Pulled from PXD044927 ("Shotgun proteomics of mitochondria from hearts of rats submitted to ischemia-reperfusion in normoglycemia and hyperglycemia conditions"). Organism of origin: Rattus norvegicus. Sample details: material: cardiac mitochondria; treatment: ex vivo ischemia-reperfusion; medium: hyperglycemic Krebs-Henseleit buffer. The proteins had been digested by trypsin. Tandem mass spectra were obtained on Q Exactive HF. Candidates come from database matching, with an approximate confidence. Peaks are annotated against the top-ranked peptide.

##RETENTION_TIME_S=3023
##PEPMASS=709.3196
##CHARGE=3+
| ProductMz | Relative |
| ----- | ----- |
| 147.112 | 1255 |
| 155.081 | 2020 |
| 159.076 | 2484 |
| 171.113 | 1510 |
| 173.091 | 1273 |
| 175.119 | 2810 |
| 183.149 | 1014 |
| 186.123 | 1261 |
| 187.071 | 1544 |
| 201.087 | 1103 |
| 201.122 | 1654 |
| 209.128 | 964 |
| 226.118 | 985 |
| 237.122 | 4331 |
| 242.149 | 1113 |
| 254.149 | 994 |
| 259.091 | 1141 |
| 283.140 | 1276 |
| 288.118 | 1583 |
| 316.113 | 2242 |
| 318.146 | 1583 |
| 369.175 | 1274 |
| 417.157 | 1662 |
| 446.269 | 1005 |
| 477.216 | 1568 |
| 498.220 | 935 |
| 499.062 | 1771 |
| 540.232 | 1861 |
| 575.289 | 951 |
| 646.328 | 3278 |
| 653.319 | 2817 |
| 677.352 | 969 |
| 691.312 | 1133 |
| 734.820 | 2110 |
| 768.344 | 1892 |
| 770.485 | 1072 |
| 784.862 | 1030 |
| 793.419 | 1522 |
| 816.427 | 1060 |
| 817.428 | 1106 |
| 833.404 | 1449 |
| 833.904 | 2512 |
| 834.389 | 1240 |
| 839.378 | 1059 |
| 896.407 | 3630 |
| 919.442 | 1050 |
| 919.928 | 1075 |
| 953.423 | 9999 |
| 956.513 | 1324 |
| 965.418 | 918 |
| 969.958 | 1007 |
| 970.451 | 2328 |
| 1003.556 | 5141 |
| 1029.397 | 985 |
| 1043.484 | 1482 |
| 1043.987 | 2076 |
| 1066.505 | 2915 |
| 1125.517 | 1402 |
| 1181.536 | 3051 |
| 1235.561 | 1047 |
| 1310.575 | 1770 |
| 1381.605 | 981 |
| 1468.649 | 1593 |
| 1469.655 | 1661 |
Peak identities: 175.12 y1 +R | 540.23 y3 +HC[Nethylmaleimide] | 653.32 y4 +L | 768.34 y5 +D | 839.38 y6 +A | 896.41 y7 +G | 953.42 y8 +G | 477.22 y8^2 | 1066.51 y9 +L | 1181.54 y10 +D | 1310.58 y11 +E | 1381.61 y12 +A | 691.31 y12^2 | 1468.65 y13 +S | 734.82 y13^2 | 226.12 b3-H2O | 283.14 b4-H2O | 288.12 internal TGE | 316.11 internal GEE | 417.16 internal TGEE | 1469.66 y13 isotope
Peptide: AATGEEVSAEDLGGADLHC[Nethylmaleimide]R
Confidence in the match: 0.99
Other possibilities: none
Molecular formula: C86H136N26O35S
Calculated mass: 2124.9382 Da
Intensity explained: 42%
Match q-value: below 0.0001
Residues the ladder does not order: A1-V7, H18-C19